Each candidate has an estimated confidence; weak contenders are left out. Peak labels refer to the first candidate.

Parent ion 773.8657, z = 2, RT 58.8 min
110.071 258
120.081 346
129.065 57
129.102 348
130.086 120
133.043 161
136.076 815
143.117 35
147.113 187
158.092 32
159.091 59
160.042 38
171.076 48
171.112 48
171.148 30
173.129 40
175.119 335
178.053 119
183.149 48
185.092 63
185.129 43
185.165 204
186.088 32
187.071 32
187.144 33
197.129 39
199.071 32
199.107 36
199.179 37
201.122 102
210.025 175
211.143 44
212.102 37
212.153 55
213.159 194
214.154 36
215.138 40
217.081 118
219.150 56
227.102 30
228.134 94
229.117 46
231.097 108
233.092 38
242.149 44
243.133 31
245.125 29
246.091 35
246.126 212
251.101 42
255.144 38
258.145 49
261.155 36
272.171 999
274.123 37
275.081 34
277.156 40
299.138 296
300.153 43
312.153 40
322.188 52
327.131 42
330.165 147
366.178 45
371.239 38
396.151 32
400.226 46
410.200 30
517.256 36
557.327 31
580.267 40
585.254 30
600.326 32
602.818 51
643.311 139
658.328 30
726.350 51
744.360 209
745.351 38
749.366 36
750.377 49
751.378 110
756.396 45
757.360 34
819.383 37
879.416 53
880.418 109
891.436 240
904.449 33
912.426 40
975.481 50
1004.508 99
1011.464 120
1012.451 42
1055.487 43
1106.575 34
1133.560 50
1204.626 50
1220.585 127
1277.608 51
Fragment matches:
175.12,y(1)
272.17,y(2)
643.31,y(6)
744.36,y(7)
891.44,y(8)
1004.51,y(9)
1133.56,y(10)
1220.59,y(11)
327.13,b(2)
158.09,y(1)-NH3
255.14,y(2)-NH3
726.35,y(7)-H2O
396.15,b(3)-H2O
299.14,a(2)
129.07,internal-GA
199.07,internal-SE-H2O
215.14,internal-EL-CO
217.08,internal-SE
233.09,internal-YS-H2O
243.13,internal-EL
251.10,internal-YS
312.15,internal-SEL-H2O
330.17,internal-SEL
120.08,imm. F
136.08,imm. Y
ID: YYSELFTGAQDPR - 99%
Theoretical neutral mass: 1545.7100 Da | Precursor mass error: +4.4 ppm | Explained intensity: 47% | Bonds covered: 8 of 12 | Observed mass: 1545.717 Da

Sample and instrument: Proteins were cut into peptides with trypsin. The instrument used was Q Exactive HF.